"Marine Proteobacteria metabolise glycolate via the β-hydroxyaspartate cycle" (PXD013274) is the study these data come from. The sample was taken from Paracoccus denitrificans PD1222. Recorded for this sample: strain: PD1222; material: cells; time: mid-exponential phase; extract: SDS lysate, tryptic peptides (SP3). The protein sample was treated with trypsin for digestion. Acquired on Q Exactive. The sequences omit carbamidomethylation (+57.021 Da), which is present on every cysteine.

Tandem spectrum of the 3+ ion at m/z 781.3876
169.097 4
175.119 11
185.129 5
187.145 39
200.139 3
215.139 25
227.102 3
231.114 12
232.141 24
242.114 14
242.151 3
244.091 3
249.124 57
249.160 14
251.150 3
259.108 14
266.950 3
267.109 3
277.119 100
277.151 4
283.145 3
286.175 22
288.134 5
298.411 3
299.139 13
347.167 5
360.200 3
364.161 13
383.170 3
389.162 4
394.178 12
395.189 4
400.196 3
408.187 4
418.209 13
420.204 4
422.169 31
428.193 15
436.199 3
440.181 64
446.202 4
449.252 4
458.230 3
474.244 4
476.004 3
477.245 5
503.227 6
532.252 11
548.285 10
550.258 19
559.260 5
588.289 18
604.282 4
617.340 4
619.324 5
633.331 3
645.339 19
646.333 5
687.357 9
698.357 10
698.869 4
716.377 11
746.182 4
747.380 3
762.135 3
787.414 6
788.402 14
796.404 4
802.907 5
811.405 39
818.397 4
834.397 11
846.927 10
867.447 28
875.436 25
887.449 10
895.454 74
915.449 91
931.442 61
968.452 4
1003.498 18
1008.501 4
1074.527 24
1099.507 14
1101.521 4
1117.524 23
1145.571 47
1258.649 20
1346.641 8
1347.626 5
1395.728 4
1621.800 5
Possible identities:
1. EFYIPAPEHLAAQSTVNNQGR (99%)
Mods: none
Molecular formula: C103H156N30O33
Intensity explained: 54%
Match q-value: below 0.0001
Species: Paracoccus denitrificans
Neutral mass: 2341.141 Da
Order not fixed by the main ion series: E1-F2, P7-E8
Identified fragments: 169.097 -> internal PA | 175.119 -> y1 | 185.129 -> internal LA | 227.102 -> internal PE | 232.141 -> y2 | 249.124 -> a2 | 251.150 -> internal HL | 259.108 -> b2-18 | 267.109 -> internal EH | 277.119 -> b2 | 360.200 -> y3 | 364.161 -> internal PEH | 422.169 -> b3-18 | 440.181 -> b3 | 474.244 -> y4 | 477.245 -> internal PEHL | 532.252 -> internal PAPEH | 548.285 -> internal PEHLA | 588.289 -> y5 | 619.324 -> internal PEHLAA | 645.339 -> internal PAPEHL | 687.357 -> y6 | 698.357 -> y13(2+) | 788.402 -> y7 | 802.907 -> y15-17(2+) | 811.405 -> y15(2+) | 846.927 -> y16(2+) | 875.436 -> y8 | 895.454 -> y17(2+) | 1003.498 -> y9 | 1074.527 -> y10 | 1145.571 -> y11 | 1258.649 -> y12 | 1395.728 -> y13 | 1621.800 -> y15